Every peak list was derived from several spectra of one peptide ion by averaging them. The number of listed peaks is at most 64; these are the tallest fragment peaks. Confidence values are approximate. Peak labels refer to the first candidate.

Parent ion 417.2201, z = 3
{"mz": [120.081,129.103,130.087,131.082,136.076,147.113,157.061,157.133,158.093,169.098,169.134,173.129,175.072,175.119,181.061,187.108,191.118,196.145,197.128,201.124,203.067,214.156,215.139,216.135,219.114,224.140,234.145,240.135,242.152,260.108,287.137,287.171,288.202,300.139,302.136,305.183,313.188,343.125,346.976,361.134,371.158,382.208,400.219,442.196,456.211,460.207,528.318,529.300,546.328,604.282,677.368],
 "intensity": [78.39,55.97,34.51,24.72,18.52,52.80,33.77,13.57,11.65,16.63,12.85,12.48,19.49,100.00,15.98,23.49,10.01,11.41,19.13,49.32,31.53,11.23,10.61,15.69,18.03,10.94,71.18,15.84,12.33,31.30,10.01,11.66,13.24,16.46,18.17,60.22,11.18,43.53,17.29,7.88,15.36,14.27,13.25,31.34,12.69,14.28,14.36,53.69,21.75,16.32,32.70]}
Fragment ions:
147.113 → y_1 +K
234.145 → y_2 +S
305.183 → y_3 +A
546.328 → y_5 +QL
677.368 → y_6 +M
203.067 → b_2 +SD
302.136 → b_3 +V
460.207 → b_5 +SA
129.103 → y_1-H2O
130.087 → y_1-NH3
216.135 → y_2-H2O
287.171 → y_3-H2O
201.124 → y_4-NH3^2
528.318 → y_5-H2O
529.300 → y_5-NH3
371.158 → b_4-H2O
442.196 → b_5-H2O
175.072 → a_2
169.098 → int VS-H2O
187.108 → int VS
214.156 → int QL-CO
242.152 → int QL
260.108 → int MQ
313.188 → int QLA
400.219 → int QLAS
Interpretation: SDVSALMQLASK [0.99]
Modifications: none; Monoisotopic mass: 1248.6384 Da; Backbone bonds with an ion: 8 of 11; Stretches of unproven order: S1-D2, S4-A5, Q8-L9

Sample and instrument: The sample is from Escherichia coli. Method used for fragmentation: HCD.